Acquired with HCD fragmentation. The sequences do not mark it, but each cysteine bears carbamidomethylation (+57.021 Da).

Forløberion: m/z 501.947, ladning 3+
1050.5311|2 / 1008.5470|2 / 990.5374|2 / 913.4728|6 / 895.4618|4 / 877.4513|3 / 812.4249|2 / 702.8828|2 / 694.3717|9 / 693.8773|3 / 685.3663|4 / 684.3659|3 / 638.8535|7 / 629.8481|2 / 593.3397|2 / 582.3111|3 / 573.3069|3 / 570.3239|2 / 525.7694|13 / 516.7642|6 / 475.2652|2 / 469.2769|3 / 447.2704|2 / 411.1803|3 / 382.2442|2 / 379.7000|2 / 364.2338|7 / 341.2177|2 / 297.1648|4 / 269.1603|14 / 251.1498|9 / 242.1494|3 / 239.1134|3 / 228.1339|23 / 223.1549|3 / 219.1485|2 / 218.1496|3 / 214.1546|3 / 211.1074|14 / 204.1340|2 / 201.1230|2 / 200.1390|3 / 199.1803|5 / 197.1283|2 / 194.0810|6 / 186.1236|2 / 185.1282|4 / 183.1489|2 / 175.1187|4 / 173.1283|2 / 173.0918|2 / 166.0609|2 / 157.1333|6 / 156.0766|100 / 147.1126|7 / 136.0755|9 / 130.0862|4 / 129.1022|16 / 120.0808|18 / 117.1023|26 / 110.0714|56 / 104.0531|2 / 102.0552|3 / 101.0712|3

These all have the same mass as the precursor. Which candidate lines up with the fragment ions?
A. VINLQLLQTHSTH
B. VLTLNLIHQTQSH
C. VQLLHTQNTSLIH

Best fit: C

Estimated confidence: 99%
Annotation:
ion	m/z
y(1)	156.0766
y(2)	269.1603
y(3)	382.2442
y(4)	469.2769
y(5)	570.3239
y(6)	684.3659
y(7)	812.4249
y(8)	913.4728
y(9)	1050.5311
y(9)++	525.7694
y(10)++	582.3111
y(11)++	638.8535
y(12)++	702.8828
b(2)	228.1339
b(3)	341.2177
y(2)-H2O	251.1498
y(3)-H2O	364.2338
y(8)-H2O	895.4618
y(9)-H2O++	516.7642
y(10)-H2O++	573.3069
y(11)-H2O++	629.8481
y(12)-H2O++	693.8773
y(12)-NH3++	694.3717
b(2)-NH3	211.1074
a(2)	200.1390
internal SL-CO	173.1283
internal SL	201.1230
internal QL-CO	214.1546
internal HT	239.1134
internal QL	242.1494
Q immonium	101.0712
H immonium	110.0714